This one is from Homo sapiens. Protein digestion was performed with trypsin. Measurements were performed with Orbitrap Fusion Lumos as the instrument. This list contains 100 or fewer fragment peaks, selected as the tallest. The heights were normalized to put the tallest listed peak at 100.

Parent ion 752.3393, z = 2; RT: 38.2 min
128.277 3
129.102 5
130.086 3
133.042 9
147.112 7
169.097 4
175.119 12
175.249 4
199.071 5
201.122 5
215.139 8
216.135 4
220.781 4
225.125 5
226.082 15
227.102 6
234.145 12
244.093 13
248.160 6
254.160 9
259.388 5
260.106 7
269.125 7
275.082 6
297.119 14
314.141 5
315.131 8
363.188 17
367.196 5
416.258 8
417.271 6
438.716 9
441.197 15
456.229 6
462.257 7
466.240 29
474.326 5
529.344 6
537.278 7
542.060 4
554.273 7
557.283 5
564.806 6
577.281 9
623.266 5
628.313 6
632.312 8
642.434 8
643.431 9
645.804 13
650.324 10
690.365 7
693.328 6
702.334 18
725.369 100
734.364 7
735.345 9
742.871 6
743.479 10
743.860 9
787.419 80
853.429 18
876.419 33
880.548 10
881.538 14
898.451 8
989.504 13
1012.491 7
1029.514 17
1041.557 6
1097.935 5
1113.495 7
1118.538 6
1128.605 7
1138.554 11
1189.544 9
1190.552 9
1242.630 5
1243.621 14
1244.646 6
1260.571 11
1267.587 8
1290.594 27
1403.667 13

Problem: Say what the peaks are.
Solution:
147.112 y_1 +K
234.145 y_2 +S
462.257 y_4 +DI
577.281 y_5 +D
690.365 y_6 +L
787.419 y_7 +P
1029.514 y_9 +NQ
1189.544 y_10 +C(+57.02)
1260.571 y_11 +A
244.093 b_2 +EN
315.131 b_3 +A
129.102 y_1-H2O
130.086 y_1-NH3
216.135 y_2-H2O
898.451 y_8-NH3
1012.491 y_9-NH3
226.082 b_2-H2O
297.119 b_3-H2O
441.197 int PLDD
133.042 imm. C(cam)
1190.552 y_10 M+1

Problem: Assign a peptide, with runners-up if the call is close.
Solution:
1) ENAC(+57.02)NQPLDDISK: 99%
Probable co-eluting peptide: VC(+57.02)DSC(+57.02)HTLLLQR [z=2] - y_1 175.119, b_2 260.106, y_3 416.258, y_4 529.344, y_6 743.479, y_10 1242.630